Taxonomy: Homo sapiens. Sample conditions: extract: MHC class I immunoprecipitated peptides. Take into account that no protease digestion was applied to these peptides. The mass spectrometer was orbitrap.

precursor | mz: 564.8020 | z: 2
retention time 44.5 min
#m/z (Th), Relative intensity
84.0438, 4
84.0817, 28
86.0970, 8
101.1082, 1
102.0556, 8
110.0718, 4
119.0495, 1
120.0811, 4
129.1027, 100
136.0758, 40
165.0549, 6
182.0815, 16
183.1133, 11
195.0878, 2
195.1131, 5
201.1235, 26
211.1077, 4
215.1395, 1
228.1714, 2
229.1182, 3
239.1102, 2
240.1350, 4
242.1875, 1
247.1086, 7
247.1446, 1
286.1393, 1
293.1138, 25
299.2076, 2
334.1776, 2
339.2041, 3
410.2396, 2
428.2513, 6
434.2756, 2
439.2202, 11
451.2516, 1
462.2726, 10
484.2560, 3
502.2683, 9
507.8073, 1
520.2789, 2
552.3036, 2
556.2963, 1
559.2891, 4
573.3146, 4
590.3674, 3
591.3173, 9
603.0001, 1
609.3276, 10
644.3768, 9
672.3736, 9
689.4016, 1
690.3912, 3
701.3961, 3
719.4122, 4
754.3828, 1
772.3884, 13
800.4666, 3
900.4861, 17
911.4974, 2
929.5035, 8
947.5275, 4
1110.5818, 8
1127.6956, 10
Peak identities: 136.0758 -> Y immonium; 84.0817 -> K-17 immonium; 201.1235 -> a2; 293.1138 -> y2-18; 900.4861 -> y7; 182.0815 -> y1; 772.3884 -> y6; 439.2202 -> y3; 462.2726 -> int. KYGI; 609.3276 -> y5; 672.3736 -> b6-18; 502.2683 -> b4-18; 591.3173 -> y5-18; 929.5035 -> b8-18; 86.0970 -> L/I immonium; 102.0556 -> a1; 428.2513 -> int. GIKE; 947.5275 -> b8; 211.1077 -> b2-18; 84.0438 -> E-18 immonium; 559.2891 -> b5-18; 229.1182 -> b2; 690.3912 -> b6; 339.2041 -> b3-18; 800.4666 -> b7-18; 228.1714 -> int. VK; 520.2789 -> b4; 299.2076 -> int. GIK; 552.3036 -> y4; 334.1776 -> int. YGI; 556.2963 -> precursor-17^2+; 242.1875 -> int. IK; 754.3828 -> y6-18; 101.1082 -> K immonium
Putative peptide: EVKYGIKEY, probability 0.99
Mods: none | Elemental formula: C53H81N11O16 | Calculated monoisotopic mass: 1127.5863 Da | Error: +2.8 ppm | Bond coverage: 6 of 8 | Protein: Glycerol-3-phosphate dehydrogenase, mitochondrial (GPD2, P43304) | Protein positions: 536-544 | Species: Homo sapiens